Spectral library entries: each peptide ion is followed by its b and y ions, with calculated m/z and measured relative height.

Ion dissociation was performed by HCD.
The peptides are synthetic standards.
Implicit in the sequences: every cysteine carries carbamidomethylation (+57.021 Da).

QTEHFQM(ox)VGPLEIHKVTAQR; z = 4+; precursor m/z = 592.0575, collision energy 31
175.119	6.9 y(1)
230.114	1.2 b(2)
303.178	1.6 y(2)
322.145	1.8 b(5)^2
351.716	3.6 y(6)^2
374.215	4.3 y(3)
386.175	7.4 b(6)^2
420.246	14.7 y(7)^2
431.254	10.8 y(11)^3
450.261	5.1 y(12)^3
459.692	10.7 b(7)^2
475.262	20.8 y(4)
476.788	10.9 y(8)^2
496.215	1.5 b(4)
532.296	5.2 y(14)^3
537.737	2.0 b(9)^2
541.309	10.5 y(9)^2
574.331	35.7 y(5)
597.851	13.4 y(10)^2
643.283	13.8 b(5)
646.378	73.3 y(11)^2
669.691	3.6 y(17)^3
674.888	100.0 y(12)^2
702.426	32.7 y(6)
712.705	1.3 y(18)^3
724.423	29.9 y(13)^2
746.388	6.2 y(19)^3
771.342	5.1 b(6)
797.940	10.7 y(14)^2
832.398	1.4 b(14)^2
839.485	26.0 y(7)
918.377	4.3 b(7)
935.504	1.2 y(16)^2
952.569	7.6 y(8)
1081.611	5.7 y(9)
1194.695	2.0 y(10)

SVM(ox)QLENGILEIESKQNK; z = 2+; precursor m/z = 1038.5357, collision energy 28
187.108	7.7 b(2)
261.156	14.3 y(2)
334.143	41.5 b(3)
389.214	10.0 y(3)
462.202	52.9 b(4)
517.309	10.0 y(4)
575.286	51.6 b(5)
604.341	62.8 y(5)
704.328	26.0 b(6)
733.384	66.6 y(6)
818.371	8.9 b(7)
846.468	56.2 y(7)
871.968	23.5 y(15)^2
875.393	25.8 b(8)
945.485	89.8 y(16)^2
975.511	56.3 y(8)
988.477	25.9 b(9)
1088.595	100.0 y(9)
1201.679	12.2 y(10)
1230.604	10.1 b(11)
1258.700	66.1 y(11)
1372.743	56.9 y(12)
1501.786	54.3 y(13)

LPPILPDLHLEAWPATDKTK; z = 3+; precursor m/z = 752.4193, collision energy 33
147.113	15.0 y(1)
211.144	100.0 b(2)
248.160	5.6 y(2)
376.255	10.8 y(3)
380.714	9.6 y(7)^2
421.281	4.6 b(4)
491.282	5.9 y(4)
592.330	4.2 y(5)
663.367	5.2 y(6)
698.865	11.6 y(12)^2
755.407	21.3 y(13)^2
760.420	56.2 y(7)
861.446	70.1 y(15)^2
917.989	48.3 y(16)^2
946.499	16.2 y(8)
974.531	9.7 y(17)^2
1017.536	14.9 y(9)
1023.057	37.2 y(18)^2
1146.579	17.6 y(10)
1259.663	15.1 y(11)
1396.722	5.4 y(12)
1721.886	6.2 y(15)

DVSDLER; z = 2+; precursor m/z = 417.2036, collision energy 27
175.119	5.7 y(1)
215.103	12.0 b(2)
302.135	0.8 b(3)
304.162	2.0 y(2)
310.156	0.2 y(5)^2
417.246	27.8 y(3)
532.273	9.0 y(4)
619.305	100.0 y(5)
718.373	0.1 y(6)